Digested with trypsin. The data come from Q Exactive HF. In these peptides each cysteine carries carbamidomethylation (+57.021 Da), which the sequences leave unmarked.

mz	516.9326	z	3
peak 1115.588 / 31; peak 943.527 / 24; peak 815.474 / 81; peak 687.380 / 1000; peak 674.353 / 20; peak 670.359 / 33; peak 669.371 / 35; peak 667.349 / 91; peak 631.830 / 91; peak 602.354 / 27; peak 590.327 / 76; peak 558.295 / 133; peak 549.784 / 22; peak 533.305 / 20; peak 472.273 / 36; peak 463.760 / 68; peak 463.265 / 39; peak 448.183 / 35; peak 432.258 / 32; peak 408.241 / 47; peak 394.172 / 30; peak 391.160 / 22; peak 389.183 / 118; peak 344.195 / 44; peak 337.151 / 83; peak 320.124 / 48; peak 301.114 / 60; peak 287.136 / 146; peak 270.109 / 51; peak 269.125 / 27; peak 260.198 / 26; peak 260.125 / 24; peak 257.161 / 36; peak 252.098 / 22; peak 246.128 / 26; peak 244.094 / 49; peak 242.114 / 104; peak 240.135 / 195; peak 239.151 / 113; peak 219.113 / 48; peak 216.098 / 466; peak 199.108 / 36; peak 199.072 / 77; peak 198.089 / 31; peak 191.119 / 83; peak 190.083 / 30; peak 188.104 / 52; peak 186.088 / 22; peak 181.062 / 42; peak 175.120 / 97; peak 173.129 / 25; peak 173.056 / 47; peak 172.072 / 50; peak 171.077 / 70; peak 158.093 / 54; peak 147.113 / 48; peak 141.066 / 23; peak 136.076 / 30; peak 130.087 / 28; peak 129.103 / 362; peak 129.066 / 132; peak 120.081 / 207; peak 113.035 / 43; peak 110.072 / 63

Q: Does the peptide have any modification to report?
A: Negative.

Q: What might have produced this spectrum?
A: TNAFGDQKPGTSGLR
Est. probability: 99%

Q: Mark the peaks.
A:
- y(1), 175.120
- y(4), 432.258
- y(5), 533.305
- y(6), 590.327
- y(7), 687.380
- y(7) 2+, 344.195
- y(8), 815.474
- y(8) 2+, 408.241
- y(9), 943.527
- y(9) 2+, 472.273
- y(11), 1115.588
- y(11) 2+, 558.295
- y(12) 2+, 631.830
- y(13) 2+, 667.349
- b(2), 216.098
- b(3), 287.136
- y(1)-NH3, 158.093
- y(7)-H2O, 669.371
- y(7)-NH3, 670.359
- y(9)-H2O 2+, 463.265
- y(9)-NH3 2+, 463.760
- y(11)-NH3 2+, 549.784
- b(2)-H2O, 198.089
- b(2)-NH3, 199.072
- b(3)-H2O, 269.125
- b(3)-NH3, 270.109
- a(2), 188.104
- GD internal, 173.056
- NA internal, 186.088
- AF-CO internal, 191.119
- AF internal, 219.113
- DQ internal, 244.094
- QK internal, 257.161
- GDQ internal, 301.114
- FGD internal, 320.124
- AFGD internal, 391.160
- FGDQ internal, 448.183
- imm F, 120.081